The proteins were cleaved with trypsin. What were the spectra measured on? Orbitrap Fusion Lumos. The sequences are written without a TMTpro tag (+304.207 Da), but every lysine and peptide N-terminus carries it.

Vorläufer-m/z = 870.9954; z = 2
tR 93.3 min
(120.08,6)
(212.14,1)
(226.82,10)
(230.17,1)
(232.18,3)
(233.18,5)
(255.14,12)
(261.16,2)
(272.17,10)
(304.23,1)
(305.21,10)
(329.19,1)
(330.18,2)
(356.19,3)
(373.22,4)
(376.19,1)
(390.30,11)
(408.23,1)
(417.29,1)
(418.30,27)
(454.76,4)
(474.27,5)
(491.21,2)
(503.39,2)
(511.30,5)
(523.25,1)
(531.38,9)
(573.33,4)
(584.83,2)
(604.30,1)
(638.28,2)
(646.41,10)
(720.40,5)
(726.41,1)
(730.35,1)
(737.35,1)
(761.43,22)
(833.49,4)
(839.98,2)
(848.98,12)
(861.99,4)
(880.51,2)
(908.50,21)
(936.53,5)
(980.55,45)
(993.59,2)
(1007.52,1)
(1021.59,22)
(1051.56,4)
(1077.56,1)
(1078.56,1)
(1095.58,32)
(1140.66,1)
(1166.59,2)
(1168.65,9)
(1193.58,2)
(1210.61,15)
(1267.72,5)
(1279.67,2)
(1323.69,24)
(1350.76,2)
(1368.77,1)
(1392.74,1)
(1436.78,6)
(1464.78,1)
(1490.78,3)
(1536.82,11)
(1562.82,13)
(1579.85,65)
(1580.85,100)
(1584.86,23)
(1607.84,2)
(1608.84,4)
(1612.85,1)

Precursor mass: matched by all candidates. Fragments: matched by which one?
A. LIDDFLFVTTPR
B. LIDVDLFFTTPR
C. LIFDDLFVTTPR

Chosen: A (LIDDFLFVTTPR).

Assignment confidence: near certain
Ion assignments: 120.08 imm F; 255.14 y2-NH3+; 261.16 int FL; 272.17 y2+; 305.21 tag ion; 356.19 y3-NH3+; 373.22 y3+; 376.19 int DFL; 390.30 a1+; 408.23 int FLF; 418.30 b1+; 474.27 y4+; 491.21 int IDDF; 503.39 a2+; 523.25 int DFLF; 531.38 b2+; 573.33 y5+; 646.41 b3+; 720.40 y6+; 761.43 b4+; 833.49 y7+; 861.99 precursor-H2O++; 880.51 a5+; 908.50 b5+; 980.55 y8+; 993.59 a6+; 1021.59 b6+; 1077.56 y9-H2O+; 1078.56 y9-NH3+; 1095.58 y9+; 1140.66 a7+; 1168.65 b7+; 1193.58 y10-NH3+; 1210.61 y10+; 1267.72 b8+; 1323.69 y11+; 1350.76 b9-H2O+; 1368.77 b9+